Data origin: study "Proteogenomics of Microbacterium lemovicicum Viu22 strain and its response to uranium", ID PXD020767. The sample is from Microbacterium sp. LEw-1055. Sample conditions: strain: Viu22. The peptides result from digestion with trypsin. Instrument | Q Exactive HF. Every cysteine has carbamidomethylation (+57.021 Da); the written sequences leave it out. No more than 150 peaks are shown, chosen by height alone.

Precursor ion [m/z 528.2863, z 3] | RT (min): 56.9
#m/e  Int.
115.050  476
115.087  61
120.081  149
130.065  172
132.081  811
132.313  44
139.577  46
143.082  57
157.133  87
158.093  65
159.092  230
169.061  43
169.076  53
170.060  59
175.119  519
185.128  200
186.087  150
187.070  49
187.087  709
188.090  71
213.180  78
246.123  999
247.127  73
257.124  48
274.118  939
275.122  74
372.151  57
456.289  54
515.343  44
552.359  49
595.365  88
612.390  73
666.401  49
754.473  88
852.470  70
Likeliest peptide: SWLAANADAAPALRR, probability 0.90
Modifications: none
Molecular formula: C69H111N23O20
Calculated monoisotopic mass: 1581.8376 Da
Precursor error: -0.3 ppm
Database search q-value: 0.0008
Observed mass: 1581.837 Da
Stretches of unproven order: S1-W2, L3-D8, A12-R14
Ions assigned: 175.12 is y1; 515.34 is y4; 612.39 is y5; 754.47 is y7; 274.12 is b2; 158.09 is y1-NH3; 595.37 is y5-NH3; 666.40 is y6-NH3; 852.47 is y8-NH3; 246.12 is a2; 115.09 is int. AA-CO; 143.08 is int. AA; 157.13 is int. LA-CO; 185.13 is int. LA; 186.09 is int. AN; 187.07 is int. AD; 257.12 is int. AAN; 372.15 is int. ANAD; 159.09 is immonium W; 247.13 is a2 isotope; 275.12 is b2 isotope